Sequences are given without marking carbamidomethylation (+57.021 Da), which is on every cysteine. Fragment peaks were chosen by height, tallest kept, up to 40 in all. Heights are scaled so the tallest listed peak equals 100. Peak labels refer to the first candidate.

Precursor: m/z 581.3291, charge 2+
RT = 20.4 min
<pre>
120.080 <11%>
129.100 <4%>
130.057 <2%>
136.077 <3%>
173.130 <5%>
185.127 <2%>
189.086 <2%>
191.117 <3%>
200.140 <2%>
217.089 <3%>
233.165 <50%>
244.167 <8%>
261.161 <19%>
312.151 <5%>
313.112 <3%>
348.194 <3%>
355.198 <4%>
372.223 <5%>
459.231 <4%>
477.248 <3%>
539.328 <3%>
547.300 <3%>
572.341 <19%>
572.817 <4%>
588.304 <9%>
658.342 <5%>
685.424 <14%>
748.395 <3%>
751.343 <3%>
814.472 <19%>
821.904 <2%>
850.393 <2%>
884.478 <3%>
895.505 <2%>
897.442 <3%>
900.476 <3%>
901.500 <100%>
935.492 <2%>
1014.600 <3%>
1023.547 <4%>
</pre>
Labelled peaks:
244.167	y2
372.223	y3
572.341	y5
685.424	y6
814.472	y7
901.500	y8
1014.600	y9
261.161	b2
348.194	b3
355.198	y3-17
884.478	y8-17
459.231	b4-18
900.476	b8-18
233.165	a2
572.817	p-17^2+
120.080	immonium F
Interpretation: FISEISIQPK (prob. 0.99)
Elemental formula: C54H88N12O16
Calculated mass: 1160.6441 Da
Precursor error: -0.4 ppm
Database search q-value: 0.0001
Order taken from the database: S6-I7, P9-K10

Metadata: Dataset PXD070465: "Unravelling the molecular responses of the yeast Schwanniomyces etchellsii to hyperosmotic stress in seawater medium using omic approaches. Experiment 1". Sample details: organism: Schwanniomyces etchellsii; strain: CECT 11406; material: yeast cells. Proteins were digested with trypsin. The mass spectrometer used for acquisition was TripleTOF 6600+.